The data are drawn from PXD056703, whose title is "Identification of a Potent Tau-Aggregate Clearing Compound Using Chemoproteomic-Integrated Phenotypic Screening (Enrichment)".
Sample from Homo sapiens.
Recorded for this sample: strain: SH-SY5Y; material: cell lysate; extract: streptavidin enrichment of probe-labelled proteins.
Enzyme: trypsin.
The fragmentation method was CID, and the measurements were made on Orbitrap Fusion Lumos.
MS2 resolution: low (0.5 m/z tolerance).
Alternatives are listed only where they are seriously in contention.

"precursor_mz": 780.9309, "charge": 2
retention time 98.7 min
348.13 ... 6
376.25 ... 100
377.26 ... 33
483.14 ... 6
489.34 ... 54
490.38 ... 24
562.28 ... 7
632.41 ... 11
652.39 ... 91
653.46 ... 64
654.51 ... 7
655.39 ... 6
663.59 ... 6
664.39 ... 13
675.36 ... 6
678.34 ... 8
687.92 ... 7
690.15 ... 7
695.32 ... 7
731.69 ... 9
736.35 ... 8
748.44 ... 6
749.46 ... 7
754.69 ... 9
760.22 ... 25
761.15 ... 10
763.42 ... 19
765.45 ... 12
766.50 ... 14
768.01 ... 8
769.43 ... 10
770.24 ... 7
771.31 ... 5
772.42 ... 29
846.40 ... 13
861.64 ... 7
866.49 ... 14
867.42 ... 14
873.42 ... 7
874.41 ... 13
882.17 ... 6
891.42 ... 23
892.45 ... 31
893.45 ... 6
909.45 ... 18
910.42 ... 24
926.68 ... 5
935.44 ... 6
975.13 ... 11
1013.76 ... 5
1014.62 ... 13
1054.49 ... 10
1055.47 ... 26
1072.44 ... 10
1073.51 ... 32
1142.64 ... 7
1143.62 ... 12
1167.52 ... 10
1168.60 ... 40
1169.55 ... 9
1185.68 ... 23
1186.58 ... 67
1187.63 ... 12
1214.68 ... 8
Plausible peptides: {"SFIAEM[Oxidation]TIYIK[TMT6plex]": "confident, 99%"}
Mods: oxidation on M6 and a TMT 6/10/11-plex tag on K11
Chemical formula: C70[13C]4H118N13[15N]O20S
Monoisotopic mass: 1559.8472 Da
Precursor error: +0.0 ppm
Intensity explained: 40%
Bond coverage: 7 of 10
Protein match: ATP-dependent RNA helicase A (DHX9, Q08211)
Precursor neutral mass: 1559.847 Da
Annotation:
m/z 376.25: y1
m/z 489.34: y2
m/z 652.39: y3
m/z 765.45: y4
m/z 866.49: y5
m/z 1142.64: y7
m/z 348.13: b3
m/z 695.32: b6
m/z 909.45: b8
m/z 1072.44: b9
m/z 1185.68: b10
m/z 748.44: y4-NH3
m/z 891.42: b8-H2O
m/z 1054.49: b9-H2O
m/z 1167.52: b10-H2O
m/z 377.26: y1 M+1
m/z 490.38: y2 M+1